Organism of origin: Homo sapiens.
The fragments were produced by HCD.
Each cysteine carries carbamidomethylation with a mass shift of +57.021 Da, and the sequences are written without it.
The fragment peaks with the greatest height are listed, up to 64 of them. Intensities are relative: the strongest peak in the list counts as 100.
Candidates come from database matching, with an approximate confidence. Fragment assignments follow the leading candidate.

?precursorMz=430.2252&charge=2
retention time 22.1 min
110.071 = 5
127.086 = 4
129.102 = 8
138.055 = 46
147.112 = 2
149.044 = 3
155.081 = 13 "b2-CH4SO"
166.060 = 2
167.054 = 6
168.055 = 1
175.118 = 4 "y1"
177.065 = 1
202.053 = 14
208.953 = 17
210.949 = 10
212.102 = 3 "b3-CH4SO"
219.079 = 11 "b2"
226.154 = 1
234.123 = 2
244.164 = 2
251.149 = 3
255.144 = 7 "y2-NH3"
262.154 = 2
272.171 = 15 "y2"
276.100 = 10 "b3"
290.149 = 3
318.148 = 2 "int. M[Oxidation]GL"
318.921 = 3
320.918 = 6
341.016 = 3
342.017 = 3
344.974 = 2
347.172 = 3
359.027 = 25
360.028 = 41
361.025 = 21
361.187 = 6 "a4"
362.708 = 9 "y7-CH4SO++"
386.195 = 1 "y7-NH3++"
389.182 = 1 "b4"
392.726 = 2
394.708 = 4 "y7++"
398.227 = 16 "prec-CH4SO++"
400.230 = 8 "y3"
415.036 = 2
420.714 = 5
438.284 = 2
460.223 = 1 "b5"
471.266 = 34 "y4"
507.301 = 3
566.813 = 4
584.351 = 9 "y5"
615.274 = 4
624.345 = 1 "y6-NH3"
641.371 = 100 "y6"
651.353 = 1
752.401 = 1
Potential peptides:
* AM[Oxidation]GLAQPR - 99%
Modifications: oxidation on M2
Molecular formula: C35H62N12O11S
Theoretical neutral mass: 858.4382 Da
Mass error: -2.7 ppm
Source protein: DNA-binding protein REPIN1 (REPIN1, Q9BWE0)
Residues: 11-18
Species: Homo sapiens
Residues the ladder does not order: none